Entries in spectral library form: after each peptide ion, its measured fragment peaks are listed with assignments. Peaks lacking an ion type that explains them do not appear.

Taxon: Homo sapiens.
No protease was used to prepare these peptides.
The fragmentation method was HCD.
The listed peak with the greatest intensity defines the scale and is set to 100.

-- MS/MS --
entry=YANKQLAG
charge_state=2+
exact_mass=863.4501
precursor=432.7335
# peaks
136.076(100) imm Y
147.076(48) y2
207.113(68) a2
235.108(51) b2
303.156(7) b5^2
351.187(9) b6-17^2
359.698(21) b6^2
386.704(16) b7-17^2
388.218(18) y4
395.216(15) b7^2
477.246(10) b4
484.288(8) internal NKQL
516.314(9) y5
605.306(28) b5
630.357(64) y6
701.395(42) y7
718.391(53) b6
Confidence: very high

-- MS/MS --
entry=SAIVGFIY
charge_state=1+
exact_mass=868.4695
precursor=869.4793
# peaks
120.081(24) imm F
136.075(14) imm Y
159.077(8) b2
272.160(82) b3
295.165(23) y2
304.165(29) internal VGF
318.181(21) internal GFI
343.234(12) a4
371.228(23) b4
410.239(39) b5-18
417.249(34) internal IVGF
428.250(23) b5
499.252(8) y4
547.322(31) a6
557.307(44) b6-18
575.319(100) b6
598.323(16) y5
660.408(10) a7
670.391(14) b7-18
688.401(27) b7
Confidence: very high

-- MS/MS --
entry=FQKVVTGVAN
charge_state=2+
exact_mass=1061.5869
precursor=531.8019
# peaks
120.081(26) imm F
133.061(100) y1
187.072(38) y2-17
204.098(88) y2
259.108(11) b2-17
276.134(40) b2
286.140(8) y3-17
329.182(10) internal TGVA
430.255(16) b8^2
461.236(16) y5
465.773(8) b9^2
503.298(10) b4
523.288(28) prec-17^2
602.366(16) b5
760.437(14) b7
787.469(23) y8
859.505(43) b8
930.542(38) b9
Confidence: very high